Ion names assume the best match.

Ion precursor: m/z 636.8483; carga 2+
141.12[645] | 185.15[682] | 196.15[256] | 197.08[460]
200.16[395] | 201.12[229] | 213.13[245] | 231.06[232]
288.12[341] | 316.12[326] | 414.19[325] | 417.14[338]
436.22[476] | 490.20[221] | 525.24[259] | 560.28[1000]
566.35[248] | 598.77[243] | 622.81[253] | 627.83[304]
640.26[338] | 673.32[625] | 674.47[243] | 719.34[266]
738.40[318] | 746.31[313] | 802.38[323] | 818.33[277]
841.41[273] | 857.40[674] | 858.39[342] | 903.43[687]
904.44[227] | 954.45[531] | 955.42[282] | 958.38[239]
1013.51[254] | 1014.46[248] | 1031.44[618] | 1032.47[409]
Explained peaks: 560.28 (y5+); 673.32 (y6+); 802.38 (y7+); 903.43 (y8+); 1031.44 (y9+); 1013.51 (y9-H2O+); 627.83 (precursor-H2O++); 674.47 (y6+ M+1); 904.44 (y8+ M+1); 1032.47 (y9+ M+1)
Shortlist: {"QLQTELGTINR": "confident"}
Formula: C53H93N17O19
Mass error: -1.0 ppm
Explained intensity: 31%
Taxon: Trichodesmium erythraeum

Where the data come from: The origin of the sample is Trichodesmium erythraeum IMS101. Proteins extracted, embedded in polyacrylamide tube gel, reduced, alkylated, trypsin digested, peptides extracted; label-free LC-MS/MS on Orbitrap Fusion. Recorded for this sample: strain: IMS101. Enzymatic digestion was performed using trypsin. The peptides were measured on Orbitrap Fusion. Fragment tolerance: 0.5 m/z.